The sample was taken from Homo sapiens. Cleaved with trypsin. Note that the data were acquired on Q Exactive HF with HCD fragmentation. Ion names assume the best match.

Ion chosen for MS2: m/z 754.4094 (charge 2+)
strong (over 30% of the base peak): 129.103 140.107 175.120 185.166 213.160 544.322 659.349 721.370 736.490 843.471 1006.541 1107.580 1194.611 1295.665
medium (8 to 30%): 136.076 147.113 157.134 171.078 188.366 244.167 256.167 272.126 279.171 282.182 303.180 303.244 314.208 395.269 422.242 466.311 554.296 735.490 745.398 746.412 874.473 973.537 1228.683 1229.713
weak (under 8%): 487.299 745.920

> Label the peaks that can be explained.
175.120 y1 +R; 303.180 y3 +GA; 487.299 y4 +K[Propionyl]; 544.322 y5 +G; 659.349 y6 +D; 843.471 y7 +K[Propionyl]; 422.242 y7++; 1006.541 y8 +Y; 1107.580 y9 +T; 554.296 y9++; 1194.611 y10 +S; 1295.665 y11 +T; 213.160 b2 +IV; 314.208 b3 +T; 185.166 a2; 136.076 immonium Y

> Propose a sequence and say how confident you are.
{"IVTSTYK[Propionyl]DGK[Propionyl]GAR": "90%"}

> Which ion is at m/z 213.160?
The signal at m/z 213.160 is annotated b2: the first 2 residues (IV), charge 1+.

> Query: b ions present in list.
b2 and b3.